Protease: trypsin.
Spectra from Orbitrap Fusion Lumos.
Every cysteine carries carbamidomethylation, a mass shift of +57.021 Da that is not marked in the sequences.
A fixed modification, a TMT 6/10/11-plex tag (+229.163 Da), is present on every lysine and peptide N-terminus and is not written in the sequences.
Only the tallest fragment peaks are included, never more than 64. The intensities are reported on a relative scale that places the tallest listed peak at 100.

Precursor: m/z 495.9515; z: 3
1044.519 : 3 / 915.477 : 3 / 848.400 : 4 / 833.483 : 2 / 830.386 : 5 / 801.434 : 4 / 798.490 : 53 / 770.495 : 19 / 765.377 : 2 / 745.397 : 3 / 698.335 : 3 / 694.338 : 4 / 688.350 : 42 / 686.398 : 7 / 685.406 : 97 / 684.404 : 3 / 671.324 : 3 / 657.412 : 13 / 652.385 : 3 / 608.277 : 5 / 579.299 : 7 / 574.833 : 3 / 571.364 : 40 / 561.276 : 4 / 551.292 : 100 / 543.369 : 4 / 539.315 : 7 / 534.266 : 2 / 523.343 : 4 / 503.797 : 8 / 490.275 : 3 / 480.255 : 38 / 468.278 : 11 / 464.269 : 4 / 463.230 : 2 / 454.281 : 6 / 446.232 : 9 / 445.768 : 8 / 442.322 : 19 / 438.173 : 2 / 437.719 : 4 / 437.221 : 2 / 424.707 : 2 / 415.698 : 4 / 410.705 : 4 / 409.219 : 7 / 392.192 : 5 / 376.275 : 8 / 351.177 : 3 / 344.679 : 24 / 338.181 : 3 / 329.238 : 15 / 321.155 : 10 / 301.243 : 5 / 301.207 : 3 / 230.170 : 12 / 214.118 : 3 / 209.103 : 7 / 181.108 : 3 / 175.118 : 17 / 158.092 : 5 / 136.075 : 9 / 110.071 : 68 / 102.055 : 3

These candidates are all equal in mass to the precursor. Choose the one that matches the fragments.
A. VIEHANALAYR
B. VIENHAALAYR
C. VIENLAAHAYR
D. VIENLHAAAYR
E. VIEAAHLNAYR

Answer: D
Count the b and y ions that match: 11 for A, 13 for B, 16 for C, 19 for D and 11 for E.

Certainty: firm, 99%
Fragment ions: {"102.055": "immonium E", "110.071": "immonium H", "136.075": "immonium Y", "158.092": "y1-NH3", "175.118": "y1", "181.108": "internal HA-CO", "209.103": "internal HA", "214.118": "internal AAA", "230.170": "tag ion", "301.243": "a1", "321.155": "y2-NH3", "329.238": "b1", "338.181": "y2", "344.679": "y6²⁺", "351.177": "internal HAAA", "392.192": "y3-NH3", "409.219": "y3", "442.322": "b2", "463.230": "y4-NH3", "468.278": "b6²⁺", "480.255": "y4", "490.275": "precursor-NH3³⁺", "503.797": "b7²⁺", "534.266": "y5-NH3", "539.315": "b8²⁺", "543.369": "a3", "551.292": "y5", "571.364": "b3", "574.833": "b9²⁺", "657.412": "a4", "671.324": "y6-NH3", "685.406": "b4", "688.350": "y6", "770.495": "a5", "798.490": "b5", "801.434": "y7", "915.477": "y8", "1044.519": "y9"}